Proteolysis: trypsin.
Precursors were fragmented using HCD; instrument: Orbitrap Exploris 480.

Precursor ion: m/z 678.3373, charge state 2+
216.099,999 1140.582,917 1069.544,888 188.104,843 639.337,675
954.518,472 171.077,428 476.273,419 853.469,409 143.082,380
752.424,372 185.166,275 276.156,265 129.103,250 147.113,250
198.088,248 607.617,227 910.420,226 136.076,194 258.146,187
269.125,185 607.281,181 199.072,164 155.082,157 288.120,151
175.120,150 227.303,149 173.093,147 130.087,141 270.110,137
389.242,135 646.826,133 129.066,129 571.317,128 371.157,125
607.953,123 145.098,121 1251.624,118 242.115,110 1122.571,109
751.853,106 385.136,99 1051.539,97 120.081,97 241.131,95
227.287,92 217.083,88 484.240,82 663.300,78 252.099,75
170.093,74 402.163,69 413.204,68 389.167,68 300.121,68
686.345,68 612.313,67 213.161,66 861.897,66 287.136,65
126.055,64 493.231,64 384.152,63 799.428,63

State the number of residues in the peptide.
12 residues.

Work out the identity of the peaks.
y1 +K	147.113
y2 +E	276.156
y3 +I	389.242
y4 +S	476.273
y5 +Y	639.337
y6 +I	752.424
y7 +T	853.469
y8 +T	954.518
y9 +D	1069.544
y10 +A	1140.582
b2 +NT	216.099
b3 +A	287.136
b4 +D	402.163
y1-H2O	129.103
y1-NH3	130.087
y2-H2O	258.146
y9-H2O	1051.539
y10-H2O	1122.571
y11-H2O^2	612.313
b2-H2O	198.088
b2-NH3	199.072
b3-H2O	269.125
b3-NH3	270.110
b4-H2O	384.152
b4-NH3	385.136
a2	188.104
internal TA-CO	145.098
internal TA-H2O	155.082
internal TA	173.093
internal DT	217.083
internal TAD	288.120
internal TADT	389.167
internal YSIE	493.231
Y immonium	136.076

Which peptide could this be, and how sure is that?
NTADTTIYSIEK (prob. 99%)

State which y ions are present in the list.
y1, y2, y3, y4, y5, y6, y7, y8, y9 and y10.

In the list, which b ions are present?
b2, b3 and b4.

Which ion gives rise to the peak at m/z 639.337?
At m/z 639.337: y5, corresponding to the last 5 residues (YSIEK), charge 1+.

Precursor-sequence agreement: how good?
theoretical_mz=678.3381; error=-1.2 ppm.